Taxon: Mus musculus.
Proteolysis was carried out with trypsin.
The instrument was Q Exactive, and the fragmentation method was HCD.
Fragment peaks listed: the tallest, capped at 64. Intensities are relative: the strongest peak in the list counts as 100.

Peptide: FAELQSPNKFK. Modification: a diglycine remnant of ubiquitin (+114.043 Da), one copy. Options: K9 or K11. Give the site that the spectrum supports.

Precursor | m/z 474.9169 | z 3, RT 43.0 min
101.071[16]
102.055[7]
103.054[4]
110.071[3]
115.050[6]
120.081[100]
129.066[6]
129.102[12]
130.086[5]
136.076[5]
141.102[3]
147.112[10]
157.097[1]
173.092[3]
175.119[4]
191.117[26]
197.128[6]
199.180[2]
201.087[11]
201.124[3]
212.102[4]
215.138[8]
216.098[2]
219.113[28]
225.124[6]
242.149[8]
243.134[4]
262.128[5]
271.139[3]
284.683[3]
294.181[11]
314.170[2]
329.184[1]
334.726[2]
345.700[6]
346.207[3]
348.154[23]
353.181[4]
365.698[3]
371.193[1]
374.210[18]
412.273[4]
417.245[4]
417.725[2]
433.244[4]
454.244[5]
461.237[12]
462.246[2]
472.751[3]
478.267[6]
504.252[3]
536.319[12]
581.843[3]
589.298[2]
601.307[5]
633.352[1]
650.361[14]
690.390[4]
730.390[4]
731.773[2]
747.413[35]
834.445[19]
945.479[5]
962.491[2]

The position is K9, as in FAELQSPNK[GG]FK. y1 at 147.112 and y2 at 294.181 can be explained by K9 but not by K11.

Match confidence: confident
Annotated peaks: immonium F (120.081), y5 (747.413), b2 (219.113), a2 (191.117), b3 (348.154), y6 (834.445), y5(2+) (374.210), immonium Q (101.071), y4 (650.361), y1-H2O (129.102), y3 (536.319), b4 (461.237), internal AE (201.087), y2 (294.181), y1 (147.112), internal EL-CO (215.138), internal LQ (242.149), immonium E (102.055), internal EL-H2O (225.124), internal PNK[GG]F (601.307), y7-NH3 (945.479), y1-NH3 (130.086), internal ELQ-H2O (353.181), y5-NH3 (730.390), internal EL (243.134), internal PN (212.102), a4 (433.244), internal AE-CO (173.092), y5-NH3(2+) (365.698), y7-H2O(2+) (472.751), internal NK[GG]F (504.252), b5 (589.298), internal QS (216.098), internal AEL (314.170), y6(2+) (417.725), internal ELQ (371.193), internal LQS (329.184)